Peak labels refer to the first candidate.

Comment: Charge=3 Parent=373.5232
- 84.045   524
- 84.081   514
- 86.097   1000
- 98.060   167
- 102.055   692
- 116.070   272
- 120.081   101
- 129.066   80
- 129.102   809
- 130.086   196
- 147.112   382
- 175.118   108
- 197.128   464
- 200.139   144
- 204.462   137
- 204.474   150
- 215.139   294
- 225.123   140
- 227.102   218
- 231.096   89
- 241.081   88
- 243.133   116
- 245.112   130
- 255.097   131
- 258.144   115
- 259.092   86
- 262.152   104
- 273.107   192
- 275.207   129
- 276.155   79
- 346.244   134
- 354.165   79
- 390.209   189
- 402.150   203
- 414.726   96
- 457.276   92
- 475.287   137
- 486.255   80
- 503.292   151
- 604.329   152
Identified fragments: y1 +K at 147.112, y2 +K at 275.207, y3 +A at 346.244, y4 +E at 475.287, y5 +E at 604.329, b2 +(ac)-TE at 273.107, b3 +E at 402.150, y1-H2O at 129.102, y1-NH3 at 130.086, y4-H2O at 457.276, y7-H2O²⁺ at 414.726, b2-H2O at 255.097, a1 at 116.070, a2 at 245.112, imm E-H2O at 84.045, imm K-NH3 at 84.081, imm L/I at 86.097, imm E at 102.055
Match: (ac)-TEELEEAKK
ID confidence: 90%
Competing matches: nothing close
Mods: acetylation on the N-terminus
Mass error: -2.2 ppm
Matched intensity: 65%
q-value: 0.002
Residues whose order the peaks leave open: T1-E2

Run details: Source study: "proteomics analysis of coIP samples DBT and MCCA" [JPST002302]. Biological source: Mus musculus. The sample: treatment: anti-MCCA antibody pull-down. Proteolytic enzyme: trypsin. For these measurements the instrument was Q Exactive and fragmentation was done by HCD.